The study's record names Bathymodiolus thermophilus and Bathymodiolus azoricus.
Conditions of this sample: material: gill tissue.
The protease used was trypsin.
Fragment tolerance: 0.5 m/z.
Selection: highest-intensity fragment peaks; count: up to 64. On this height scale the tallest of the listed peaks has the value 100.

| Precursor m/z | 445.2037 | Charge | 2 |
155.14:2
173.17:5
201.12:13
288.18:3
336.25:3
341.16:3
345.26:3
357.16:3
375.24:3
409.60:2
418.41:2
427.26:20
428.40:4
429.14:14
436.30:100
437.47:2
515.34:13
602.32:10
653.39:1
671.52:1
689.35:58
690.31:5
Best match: AESSPQDR, 99%
Mass error: -1.0 ppm; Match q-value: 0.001; Measured neutral mass: 888.393 Da; Residues whose order the peaks leave open: A1-E2, Q6-R8
Peak labels:
173.17  a2
201.12  b2
288.18  b3
336.25  y6-H2O++
345.26  y6++
357.16  b4-H2O
375.24  b4
418.41  y3
436.30  parent-H2O++
515.34  y4
602.32  y5
689.35  y6
690.31  y6 isotope